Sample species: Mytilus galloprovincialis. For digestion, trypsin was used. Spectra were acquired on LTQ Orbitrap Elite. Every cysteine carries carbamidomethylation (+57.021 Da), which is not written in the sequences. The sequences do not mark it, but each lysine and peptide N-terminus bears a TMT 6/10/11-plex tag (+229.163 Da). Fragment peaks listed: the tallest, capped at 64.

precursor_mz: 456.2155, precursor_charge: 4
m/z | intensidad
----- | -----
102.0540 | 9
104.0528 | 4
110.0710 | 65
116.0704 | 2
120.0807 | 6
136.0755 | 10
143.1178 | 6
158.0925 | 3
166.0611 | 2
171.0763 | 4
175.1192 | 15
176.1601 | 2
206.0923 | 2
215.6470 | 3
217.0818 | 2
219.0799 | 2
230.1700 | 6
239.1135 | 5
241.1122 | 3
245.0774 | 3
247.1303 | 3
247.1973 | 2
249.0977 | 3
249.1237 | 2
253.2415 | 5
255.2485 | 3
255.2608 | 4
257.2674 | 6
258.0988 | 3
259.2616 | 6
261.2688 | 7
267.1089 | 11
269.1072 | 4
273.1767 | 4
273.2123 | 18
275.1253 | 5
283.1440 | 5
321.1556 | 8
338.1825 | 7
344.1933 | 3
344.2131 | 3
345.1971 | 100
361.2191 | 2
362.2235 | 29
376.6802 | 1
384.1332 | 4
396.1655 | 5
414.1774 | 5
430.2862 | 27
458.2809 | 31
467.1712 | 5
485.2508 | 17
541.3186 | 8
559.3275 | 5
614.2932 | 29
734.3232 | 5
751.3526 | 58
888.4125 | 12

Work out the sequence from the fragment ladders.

In neutral form, the 4+ precursor at m/z 456.2155 has a mass of 1820.833 Da.

y series, C-terminal residue first, counted from water plus a proton (19.018):
y1 175.1192: +156.1014 = R
y2 338.1825: +163.0633 = Y
y3 485.2508: +147.0683 = F
y4 614.2932: +129.0424 = E
y5 751.3526: +137.0594 = H
y6 888.4125: +137.0599 = H
Gap between the last y ion and the whole peptide (MH+): 933.43 = an unresolved gap

Series: b; read from: N-terminus; start: a proton (1.007):
b1 345.1971: +344.1898 = D with the terminal +229.16
b2 458.2809: +113.0838 = L/I
b3 559.3275: +101.0466 = T

Given the precursor mass, the b ion at 559.3275 and the y ion at 888.4125 break bonds that are 375.11 apart: an unresolved gap

Putting the steps together: DLT<gap 375.11>HHEFYR. This is not a full sequence. Mass does not tell L from I, so L stands for either.

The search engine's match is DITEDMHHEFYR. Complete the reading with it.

375.11 = EDM (calculated 375.110)
Calculated mass 1820.835 Da; observed 1820.833 Da.

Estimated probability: 99%
Peak labels: immonium E = 102.0540; immonium M = 104.0528; immonium H = 110.0710; immonium F = 120.0807; immonium Y = 136.0755; y1-NH3 = 158.0925; y1 = 175.1192; ED-CO internal = 217.0818; tag ion = 230.1700; HE-CO internal = 239.1135; MH-CO internal = 241.1122; ED internal = 245.0774; HH-CO internal = 247.1303; HE-H2O internal = 249.0977; HE internal = 267.1089; MH internal = 269.1072; HH internal = 275.1253; y2-NH3 = 321.1556; y2 = 338.1825; b1 = 345.1971; DMH internal = 384.1332; HEF-H2O internal = 396.1655; HEF internal = 414.1774; a2 = 430.2862; b2 = 458.2809; y3 = 485.2508; b3-H2O = 541.3186; b3 = 559.3275; y4 = 614.2932; y5-NH3 = 734.3232; y5 = 751.3526; y6 = 888.4125